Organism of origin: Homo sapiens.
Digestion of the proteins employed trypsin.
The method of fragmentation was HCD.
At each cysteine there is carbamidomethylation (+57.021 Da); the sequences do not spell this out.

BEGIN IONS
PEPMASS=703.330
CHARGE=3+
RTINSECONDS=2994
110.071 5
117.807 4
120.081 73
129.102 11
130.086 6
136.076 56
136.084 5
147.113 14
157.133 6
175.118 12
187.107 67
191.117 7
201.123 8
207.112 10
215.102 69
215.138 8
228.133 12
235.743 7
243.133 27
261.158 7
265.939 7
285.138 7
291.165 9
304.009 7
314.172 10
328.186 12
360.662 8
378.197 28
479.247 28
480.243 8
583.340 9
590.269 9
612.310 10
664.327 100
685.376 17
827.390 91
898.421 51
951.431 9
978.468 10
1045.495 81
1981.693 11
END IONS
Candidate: DVLEGYN[Deamidated]GTIFAYGQTSSGK (confidence 98%)
Modifications: deamidation on N7
Chemical formula: C93H138N22O34
Monoisotopic mass: 2106.9746 Da
Share of listed intensity explained: 80%
Bonds covered: 10 of 19
Fragment ions: 120.081 (F immonium), 129.102 (y1-H2O), 130.086 (y1-NH3), 136.076 (Y immonium), 147.113 (y1), 187.107 (a2), 215.102 (b2), 215.138 (int TI), 243.133 (int LE), 261.158 (int IF), 291.165 (y3), 328.186 (b3), 378.197 (y4), 479.247 (y5), 590.269 (y6-NH3), 664.327 (y7), 827.390 (y8), 898.421 (y9), 1045.495 (y10)